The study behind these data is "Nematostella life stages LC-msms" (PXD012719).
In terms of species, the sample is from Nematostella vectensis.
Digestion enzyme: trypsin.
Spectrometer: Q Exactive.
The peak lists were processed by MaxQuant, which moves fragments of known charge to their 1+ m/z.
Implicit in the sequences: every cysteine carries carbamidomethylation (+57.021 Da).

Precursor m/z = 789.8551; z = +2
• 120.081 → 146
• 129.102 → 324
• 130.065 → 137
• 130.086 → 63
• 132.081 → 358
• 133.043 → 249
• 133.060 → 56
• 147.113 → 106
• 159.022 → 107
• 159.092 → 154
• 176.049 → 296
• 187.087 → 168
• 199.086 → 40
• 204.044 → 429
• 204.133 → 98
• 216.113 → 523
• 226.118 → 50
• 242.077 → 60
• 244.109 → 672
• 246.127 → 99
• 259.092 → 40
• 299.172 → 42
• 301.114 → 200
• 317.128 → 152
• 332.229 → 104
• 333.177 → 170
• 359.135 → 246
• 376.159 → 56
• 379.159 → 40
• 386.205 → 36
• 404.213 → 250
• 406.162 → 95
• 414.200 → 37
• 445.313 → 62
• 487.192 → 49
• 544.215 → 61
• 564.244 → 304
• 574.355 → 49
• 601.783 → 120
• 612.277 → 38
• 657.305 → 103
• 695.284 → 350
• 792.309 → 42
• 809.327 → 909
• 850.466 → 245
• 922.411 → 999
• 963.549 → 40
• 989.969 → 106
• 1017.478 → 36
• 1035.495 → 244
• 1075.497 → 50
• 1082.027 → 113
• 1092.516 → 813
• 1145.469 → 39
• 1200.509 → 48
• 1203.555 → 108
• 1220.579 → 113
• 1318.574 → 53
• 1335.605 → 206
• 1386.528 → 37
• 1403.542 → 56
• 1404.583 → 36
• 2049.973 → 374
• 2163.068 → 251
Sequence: GWDQGLLNMCAGEK - very strong, 99%
Modified residues: only the fixed ones; Theoretical neutral mass: 1577.6966 Da; Precursor mass error: -0.6 ppm; Taxon: Nematostella vectensis; Residues whose order the peaks leave open: G1-W2, G12-E13
Peak labels:
y1: 147.113
y3: 333.177
y4: 404.213
y5: 564.244
y6: 695.284
y7: 809.327
y8: 922.411
y9: 1035.495
y10: 1092.516
y11: 1220.579
y12: 1335.605
b2: 244.109
b3: 359.135
b4: 487.192
b5: 544.215
b6: 657.305
y1-18: 129.102
y1-17: 130.086
y4-18: 386.205
y9-18: 1017.478
y10-17: 1075.497
y11-17: 1203.555
y11-18^2+: 601.783
y12-17: 1318.574
a2: 216.113
internal QGL: 299.172
internal DQG: 301.114
internal DQGL: 414.200
immonium C(cam): 133.043
immonium W: 159.092